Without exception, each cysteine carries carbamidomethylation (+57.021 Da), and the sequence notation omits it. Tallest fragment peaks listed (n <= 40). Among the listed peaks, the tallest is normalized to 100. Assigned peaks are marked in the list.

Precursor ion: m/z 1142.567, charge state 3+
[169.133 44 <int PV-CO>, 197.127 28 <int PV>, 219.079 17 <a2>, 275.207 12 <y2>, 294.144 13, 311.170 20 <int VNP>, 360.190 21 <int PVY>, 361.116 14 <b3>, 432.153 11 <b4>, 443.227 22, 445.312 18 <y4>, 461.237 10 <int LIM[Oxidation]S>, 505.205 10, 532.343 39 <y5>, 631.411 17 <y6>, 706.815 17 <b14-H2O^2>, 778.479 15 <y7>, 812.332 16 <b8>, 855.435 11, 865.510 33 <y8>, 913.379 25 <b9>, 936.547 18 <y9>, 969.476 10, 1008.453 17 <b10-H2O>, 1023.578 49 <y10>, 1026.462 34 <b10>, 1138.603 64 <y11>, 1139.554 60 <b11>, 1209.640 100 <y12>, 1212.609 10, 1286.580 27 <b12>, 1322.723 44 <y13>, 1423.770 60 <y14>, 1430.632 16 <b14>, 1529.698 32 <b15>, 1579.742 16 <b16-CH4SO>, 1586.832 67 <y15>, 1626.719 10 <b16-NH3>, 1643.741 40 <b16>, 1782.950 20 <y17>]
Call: DMNAGSVHTLIM[Oxidation]SGVNPVYTLADSASFVSGLKK [0.99]
Mods: oxidation on M12
Explained intensity: 93%
Bonds covered: 23 of 32
Source protein: 4Fe-4S ferredoxin, iron-sulfur binding domain protein (Fjoh_1635, A5FJF2)
Position in protein: 395-427
Species: Flavobacterium johnsoniae
Residues whose order the peaks leave open: D1-N3, G5-H8, S13-G14, P17-V18, G30-L31

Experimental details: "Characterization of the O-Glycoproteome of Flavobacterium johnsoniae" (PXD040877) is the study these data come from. The sample analysed here came from Flavobacterium johnsoniae UW101. Sample conditions: strain: UW101; material: soluble fraction; extract: SDS-PAGE gel bands, trypsin digest. Digestion enzyme: trypsin. Run on Orbitrap Fusion Lumos.